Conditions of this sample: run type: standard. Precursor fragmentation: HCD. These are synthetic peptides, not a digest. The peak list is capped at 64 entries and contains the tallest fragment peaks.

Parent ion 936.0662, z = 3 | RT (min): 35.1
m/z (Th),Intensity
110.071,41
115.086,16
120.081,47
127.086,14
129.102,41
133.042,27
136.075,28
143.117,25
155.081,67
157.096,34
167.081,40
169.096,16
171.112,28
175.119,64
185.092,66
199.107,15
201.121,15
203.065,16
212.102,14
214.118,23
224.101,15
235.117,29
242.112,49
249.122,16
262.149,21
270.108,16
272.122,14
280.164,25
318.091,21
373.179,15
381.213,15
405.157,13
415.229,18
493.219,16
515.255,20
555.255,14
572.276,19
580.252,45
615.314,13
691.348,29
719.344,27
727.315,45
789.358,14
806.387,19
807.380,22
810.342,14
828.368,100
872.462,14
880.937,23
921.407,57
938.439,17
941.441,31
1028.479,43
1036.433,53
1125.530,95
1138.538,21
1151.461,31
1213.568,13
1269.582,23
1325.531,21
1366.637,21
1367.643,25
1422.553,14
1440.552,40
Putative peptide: DTRAAGFSDDDSSDPGSPSITFSAC(+57.02)SR - confident
Monoisotopic mass: 2805.1784 Da
Mass error: -0.6 ppm
Explained intensity: 75%
Bonds covered: 20 of 26
Precursor neutral mass: 2805.177 Da
Peak annotations: 120.081 Imm-F; 127.086 internal-PG-CO; 133.042 Imm-C(cam); 155.081 internal-PG; 157.096 internal-SP-CO; 167.081 internal-SP-H2O; 175.119 y1+; 185.092 internal-SP; 201.121 internal-SI; 203.065 internal-SD; 224.101 internal-PGS-H2O; 242.112 internal-PGS; 249.122 b5-H2O++; 262.149 y2+; 270.108 internal-DPG; 272.122 internal-SPS; 318.091 internal-SDD; 373.179 b3+; 405.157 y3-NH3+; 493.219 y4+; 515.255 b5+; 555.255 b6-NH3+; 572.276 b6+; 580.252 y5+; 691.348 a7+; 719.344 b7+; 727.315 y6+; 789.358 b8-NH3+; 806.387 b8+; 810.342 y7-H2O+; 828.368 y7+; 921.407 b9+; 941.441 y8+; 1028.479 y9+; 1036.433 b10+; 1125.530 y10+; 1151.461 b11+; 1269.582 y12+; 1325.531 b13+; 1366.637 y13+; 1367.643 y13+ 13C; 1422.553 b14-H2O+; 1440.552 b14+